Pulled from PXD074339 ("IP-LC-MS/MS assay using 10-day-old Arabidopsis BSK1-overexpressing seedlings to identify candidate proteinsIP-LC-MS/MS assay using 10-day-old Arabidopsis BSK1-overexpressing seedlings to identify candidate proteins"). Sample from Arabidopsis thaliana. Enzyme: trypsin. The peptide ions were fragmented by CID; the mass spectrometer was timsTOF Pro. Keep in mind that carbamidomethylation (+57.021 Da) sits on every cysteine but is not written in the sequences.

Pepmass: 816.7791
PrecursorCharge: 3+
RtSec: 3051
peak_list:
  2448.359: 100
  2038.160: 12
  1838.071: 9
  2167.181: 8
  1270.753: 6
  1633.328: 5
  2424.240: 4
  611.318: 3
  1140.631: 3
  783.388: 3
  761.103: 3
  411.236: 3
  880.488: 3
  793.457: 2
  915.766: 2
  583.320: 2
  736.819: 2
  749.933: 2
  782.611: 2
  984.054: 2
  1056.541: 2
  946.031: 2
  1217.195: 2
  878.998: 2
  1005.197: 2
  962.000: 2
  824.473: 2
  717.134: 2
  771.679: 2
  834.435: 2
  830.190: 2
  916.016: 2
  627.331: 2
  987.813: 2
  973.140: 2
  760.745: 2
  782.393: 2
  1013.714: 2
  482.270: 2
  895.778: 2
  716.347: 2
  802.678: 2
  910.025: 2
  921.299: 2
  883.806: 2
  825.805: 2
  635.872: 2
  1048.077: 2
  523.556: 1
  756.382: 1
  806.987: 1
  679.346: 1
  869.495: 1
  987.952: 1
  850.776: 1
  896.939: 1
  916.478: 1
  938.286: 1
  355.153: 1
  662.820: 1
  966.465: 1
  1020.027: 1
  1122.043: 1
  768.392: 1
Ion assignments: 1270.753 (y11), 635.872 (y11(2+)), 749.933 (y13(2+)), 1838.071 (y16), 984.054 (y17(2+)), 2038.160 (y18), 2167.181 (y19), 1140.631 (y20(2+)), 411.236 (b4), 482.270 (b5), 611.318 (b6), 583.320 (a6), 2448.359 (p)
What it could be:
1. APIEAEPELEVPKELISQSQLK (low, 60%)